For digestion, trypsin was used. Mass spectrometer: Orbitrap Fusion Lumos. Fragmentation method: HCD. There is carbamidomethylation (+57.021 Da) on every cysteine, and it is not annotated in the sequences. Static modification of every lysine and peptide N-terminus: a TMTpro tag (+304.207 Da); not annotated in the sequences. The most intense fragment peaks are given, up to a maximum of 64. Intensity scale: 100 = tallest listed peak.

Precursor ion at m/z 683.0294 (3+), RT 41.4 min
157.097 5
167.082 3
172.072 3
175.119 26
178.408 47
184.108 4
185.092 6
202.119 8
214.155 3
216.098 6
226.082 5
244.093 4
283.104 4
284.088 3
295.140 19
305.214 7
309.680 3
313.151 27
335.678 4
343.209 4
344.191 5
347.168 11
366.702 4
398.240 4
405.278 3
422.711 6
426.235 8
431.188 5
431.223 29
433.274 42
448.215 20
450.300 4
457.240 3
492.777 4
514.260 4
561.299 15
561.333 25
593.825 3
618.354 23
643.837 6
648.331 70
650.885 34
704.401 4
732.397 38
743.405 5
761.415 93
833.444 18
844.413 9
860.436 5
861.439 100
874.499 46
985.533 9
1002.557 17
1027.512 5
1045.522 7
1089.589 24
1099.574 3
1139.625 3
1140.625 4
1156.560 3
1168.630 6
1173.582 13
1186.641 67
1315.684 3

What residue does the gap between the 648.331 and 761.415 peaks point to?
Gap of 113.084 observed, consistent with residue mass 113.084 for leucine or isoleucine (L/I).

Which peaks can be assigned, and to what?
internal-PS-CO at 157.10, internal-PS-H2O at 167.08, internal-GN at 172.07, y1 at 175.12, internal-PS at 185.09, y4-NH3 2+ at 216.10, internal-NE-H2O at 226.08, internal-NE at 244.09, internal-PSQ-H2O at 295.14, intact tag at 305.21, internal-PSQ at 313.15, y3 at 347.17, a1 at 405.28, internal-PSQI at 426.24, y4-NH3 at 431.19, b1 at 433.27, y4 at 448.22, y9-H2O 2+ at 492.78, y5 at 561.30, b2 at 561.33, y11 2+ at 593.83, b3 at 618.35, y6 at 648.33, a4 at 704.40, b4 at 732.40, y7-H2O at 743.41, y7 at 761.42, a5 at 833.44, b5-NH3 at 844.41, b5 at 861.44, y8 at 874.50, y9-NH3 at 985.53, y9 at 1002.56, b7-H2O at 1027.51, b7 at 1045.52, y10 at 1089.59, b8-NH3 at 1156.56, y11-H2O at 1168.63, b8 at 1173.58, y11 at 1186.64, y12 at 1315.68

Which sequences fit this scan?
QQGNEPSQILSLTGDR
Certainty: confident, 99%

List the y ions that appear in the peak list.
y1, y3, y4, y5, y6, y7, y8, y9, y10, y11 and y12.

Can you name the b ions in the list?
b1, b2, b3, b4, b5, b7 and b8.

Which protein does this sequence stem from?
Nucleoporin Nup43 (NUP43, Q8NFH3), residues 202 to 217.